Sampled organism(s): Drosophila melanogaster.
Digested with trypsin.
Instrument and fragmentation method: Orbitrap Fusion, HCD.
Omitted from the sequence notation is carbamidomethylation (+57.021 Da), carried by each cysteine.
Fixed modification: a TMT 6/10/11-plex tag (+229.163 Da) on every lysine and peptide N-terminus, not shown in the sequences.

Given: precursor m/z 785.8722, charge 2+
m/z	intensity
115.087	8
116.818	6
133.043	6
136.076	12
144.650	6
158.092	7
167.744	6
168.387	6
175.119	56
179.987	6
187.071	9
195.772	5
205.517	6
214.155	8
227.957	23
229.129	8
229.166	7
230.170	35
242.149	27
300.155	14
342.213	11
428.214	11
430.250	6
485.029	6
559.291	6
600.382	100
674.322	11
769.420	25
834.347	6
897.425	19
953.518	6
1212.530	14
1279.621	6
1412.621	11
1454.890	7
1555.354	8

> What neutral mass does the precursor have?
1569.730 Da, where the mass equals 2 times (m/z − 1.00728).

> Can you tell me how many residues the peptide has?
Residues: 11.

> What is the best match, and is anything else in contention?
- EAEDCYNTALR, probability 99%

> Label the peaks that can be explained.
175.119 = y1; 230.170 = whole tag; 897.425 = y7; 1212.530 = y10; 136.076 = immonium Y; 674.322 = b4; 342.213 = y3-NH3; 158.092 = y1-NH3; 834.347 = b5; 133.043 = immonium C(cam); 559.291 = b3; 430.250 = b2

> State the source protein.
UDP-N-acetylglucosamine--peptide N-acetylglucosaminyltransferase 110 kDa subunit (sxc, Q7KJA9), residues 340 to 350.

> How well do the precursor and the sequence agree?
The error is +0.1 ppm, given a calculated m/z of 785.8721.

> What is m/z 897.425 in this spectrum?
m/z: 897.425 | Ion: y7 | Description: the last 7 residues (CYNTALR), charge 1+